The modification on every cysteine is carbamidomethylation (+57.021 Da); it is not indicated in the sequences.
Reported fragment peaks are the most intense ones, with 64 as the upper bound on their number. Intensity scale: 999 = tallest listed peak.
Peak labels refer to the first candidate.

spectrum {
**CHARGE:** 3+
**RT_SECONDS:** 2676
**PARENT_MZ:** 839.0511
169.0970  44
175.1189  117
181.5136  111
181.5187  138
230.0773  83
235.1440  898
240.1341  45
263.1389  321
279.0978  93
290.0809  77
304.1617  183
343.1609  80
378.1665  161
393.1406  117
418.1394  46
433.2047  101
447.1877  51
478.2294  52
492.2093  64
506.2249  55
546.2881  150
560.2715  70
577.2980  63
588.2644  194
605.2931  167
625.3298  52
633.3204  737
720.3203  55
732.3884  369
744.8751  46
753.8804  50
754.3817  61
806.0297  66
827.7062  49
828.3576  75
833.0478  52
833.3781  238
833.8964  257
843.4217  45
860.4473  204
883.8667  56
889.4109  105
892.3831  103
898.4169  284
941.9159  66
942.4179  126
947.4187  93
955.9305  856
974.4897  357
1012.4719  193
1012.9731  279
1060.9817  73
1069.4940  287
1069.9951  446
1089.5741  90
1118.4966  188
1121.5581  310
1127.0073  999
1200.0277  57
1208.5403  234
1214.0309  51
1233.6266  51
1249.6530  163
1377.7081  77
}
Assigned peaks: 175.1189 y(1), 230.0773 DN internal, 235.1440 a(2), 263.1389 b(2), 279.0978 YD internal, 290.0809 EC internal, 304.1617 y(2), 343.1609 DNL internal, 378.1665 b(3), 393.1406 YDN internal, 418.1394 CEQ internal, 433.2047 y(3), 492.2093 b(4), 506.2249 YDNL internal, 546.2881 y(4), 577.2980 a(5), 588.2644 b(5)-NH3, 605.2931 b(5), 625.3298 y(10)^2+, 633.3204 y(5), 720.3203 b(6), 732.3884 y(6), 744.8751 y(12)-H2O^2+, 753.8804 y(12)^2+, 754.3817 y(12)^2+ 13C, 806.0297 y(19)^3+, 828.3576 b(13)^2+, 833.0478 parent-H2O^3+, 833.3781 parent-NH3^3+, 833.8964 y(13)^2+, 843.4217 y(7)-NH3, 860.4473 y(7), 883.8667 b(14)-NH3^2+, 889.4109 y(14)-H2O^2+, 892.3831 b(14)^2+, 898.4169 y(14)^2+, 941.9159 b(15)^2+, 942.4179 b(15)^2+ 13C, 947.4187 y(15)-NH3^2+, 955.9305 y(15)^2+, 974.4897 y(8), 1012.4719 y(16)^2+, 1012.9731 y(16)^2+ 13C, 1060.9817 y(17)-NH3^2+, 1069.4940 y(17)^2+, 1069.9951 y(17)^2+ 13C, 1118.4966 y(18)-NH3^2+, 1121.5581 y(9), 1127.0073 y(18)^2+, 1200.0277 y(19)-NH3^2+, 1208.5403 y(19)^2+, 1249.6530 y(10), 1377.7081 y(11)
Sequences that fit:
1. VYDNLDECEQKFNQVSLEER (confident)
Modified residues: only the fixed ones; Chemical formula: C106H163N29O40S; Theoretical neutral mass: 2514.1333 Da; Explained intensity: 93%; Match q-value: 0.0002; Source protein: Uncharacterized protein (CHLRE_01g004450v5, A0A2K3E4Y0); Position in protein: 148-167; Observed mass: 2514.131 Da; Residues the ladder does not order: none

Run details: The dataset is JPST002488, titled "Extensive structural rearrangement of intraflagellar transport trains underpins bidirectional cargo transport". The sample was sourced from Chlamydomonas reinhardtii. Recorded for this sample: strain: CC-4422 (dhc1b-3, mt+); genotype: dhc1b-3 temperature-sensitive dynein-2 heavy chain mutant; material: cilia; treatment: 34 °C for 10 hours, in situ DSSO cross-linking; medium: Tris-acetate-phosphate (TAP); extract: DSSO cross-linked peptides, size exclusion chromatography fraction; fraction: SEC C4. Digestion of the proteins employed trypsin. The measurements were made on Orbitrap Eclipse.